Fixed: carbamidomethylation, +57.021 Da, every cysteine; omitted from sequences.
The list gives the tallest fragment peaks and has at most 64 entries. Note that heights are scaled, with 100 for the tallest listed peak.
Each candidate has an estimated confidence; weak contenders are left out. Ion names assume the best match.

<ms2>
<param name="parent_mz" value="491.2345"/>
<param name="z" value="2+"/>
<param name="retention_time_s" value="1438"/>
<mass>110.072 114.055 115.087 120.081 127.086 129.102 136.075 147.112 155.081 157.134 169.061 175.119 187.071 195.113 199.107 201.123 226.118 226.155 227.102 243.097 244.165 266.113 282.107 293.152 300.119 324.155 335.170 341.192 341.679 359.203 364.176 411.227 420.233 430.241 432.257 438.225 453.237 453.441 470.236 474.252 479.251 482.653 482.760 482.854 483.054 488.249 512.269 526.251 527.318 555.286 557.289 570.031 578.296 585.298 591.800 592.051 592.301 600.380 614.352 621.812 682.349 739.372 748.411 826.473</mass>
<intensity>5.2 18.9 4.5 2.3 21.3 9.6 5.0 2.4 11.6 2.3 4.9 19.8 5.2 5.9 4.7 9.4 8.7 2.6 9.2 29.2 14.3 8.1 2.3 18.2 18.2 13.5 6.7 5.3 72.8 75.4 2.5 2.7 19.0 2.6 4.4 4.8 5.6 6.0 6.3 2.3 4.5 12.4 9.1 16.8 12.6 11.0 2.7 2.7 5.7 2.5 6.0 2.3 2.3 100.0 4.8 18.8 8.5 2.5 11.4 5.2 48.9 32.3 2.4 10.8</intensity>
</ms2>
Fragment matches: y1 = 175.119 | y3 = 359.203 | y4 = 488.249 | y5 = 585.298 | y5^2 = 293.152 | y6 = 682.349 | y6^2 = 341.679 | y7 = 739.372 | b1 = 114.055 | b2 = 243.097 | b3 = 300.119 | y3-18 = 341.192 | y4-18 = 470.236 | b3-18 = 282.107 | internal GP-28 = 127.086 | internal GP = 155.081 | internal EG-18 = 169.061 | internal EG = 187.071 | internal PP = 195.113 | internal PE-28 = 199.107 | internal PE = 227.102 | internal PPE = 324.155
Peptide: (+42.01)-AEGPPEPSR (0.99)
Modifications: acetylation on the N-terminus | Theoretical neutral mass: 980.4563 Da | Matched intensity: 66% | From protein: Receptor-type tyrosine-protein phosphatase-like N (PTPRN, Q16849) | Protein positions: 645-653 | Neutral mass: 980.454 Da | Residues whose order the peaks leave open: P7-S8

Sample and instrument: The sample analysed here came from Homo sapiens. The protease used was trypsin. Ion dissociation was performed by HCD.